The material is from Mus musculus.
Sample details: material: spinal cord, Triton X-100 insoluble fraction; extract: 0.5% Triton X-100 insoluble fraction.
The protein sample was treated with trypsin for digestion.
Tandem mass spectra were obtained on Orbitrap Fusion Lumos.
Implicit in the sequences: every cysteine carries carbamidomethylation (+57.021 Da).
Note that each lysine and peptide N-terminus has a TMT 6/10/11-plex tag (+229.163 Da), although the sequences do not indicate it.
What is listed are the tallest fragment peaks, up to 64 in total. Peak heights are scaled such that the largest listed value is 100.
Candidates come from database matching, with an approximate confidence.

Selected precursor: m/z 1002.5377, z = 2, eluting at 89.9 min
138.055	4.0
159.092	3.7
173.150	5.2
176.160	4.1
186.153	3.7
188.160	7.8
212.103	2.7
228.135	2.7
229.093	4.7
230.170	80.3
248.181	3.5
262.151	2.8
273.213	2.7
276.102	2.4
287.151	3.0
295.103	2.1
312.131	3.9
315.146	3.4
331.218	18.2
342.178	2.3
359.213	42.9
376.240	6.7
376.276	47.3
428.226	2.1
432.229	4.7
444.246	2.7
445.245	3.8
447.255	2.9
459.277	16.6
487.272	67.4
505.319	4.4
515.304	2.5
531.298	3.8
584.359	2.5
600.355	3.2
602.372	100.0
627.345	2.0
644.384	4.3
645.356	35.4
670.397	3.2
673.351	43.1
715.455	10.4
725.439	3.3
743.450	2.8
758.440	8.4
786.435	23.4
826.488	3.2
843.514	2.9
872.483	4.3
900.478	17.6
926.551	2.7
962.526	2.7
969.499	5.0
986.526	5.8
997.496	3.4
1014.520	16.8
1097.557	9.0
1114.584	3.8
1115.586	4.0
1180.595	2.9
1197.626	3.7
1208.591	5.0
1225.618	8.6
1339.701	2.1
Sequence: EQWLNNM(ox)QIPEK
How sure: 99%
Mods: oxidation on M7; Monoisotopic mass: 2003.0552 Da; Share of listed intensity explained: 84%; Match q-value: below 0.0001; From protein: Spectrin beta chain, non-erythrocytic 1 (Sptbn1, Q62261); Residues: 869-880; Species: Mus musculus; Order taken from the database: none
Annotated peaks: [(159.092, "immonium W"), (228.135, "LN internal"), (229.093, "NN internal"), (230.170, "whole tag"), (276.102, "M(ox)Q internal"), (287.151, "QW-28 internal"), (315.146, "QW internal"), (331.218, "a1"), (342.178, "LNN internal"), (359.213, "b1"), (376.276, "y1"), (428.226, "QWL internal"), (459.277, "a2"), (487.272, "b2"), (505.319, "y2"), (584.359, "y3-18"), (602.372, "y3"), (645.356, "a3"), (673.351, "b3"), (715.455, "y4"), (758.440, "a4"), (786.435, "b4"), (826.488, "y5-17"), (843.514, "y5"), (872.483, "a5"), (900.478, "b5"), (926.551, "y6-64"), (986.526, "a6"), (997.496, "b6-17"), (1014.520, "b6"), (1097.557, "b7-64"), (1225.618, "b8-64")]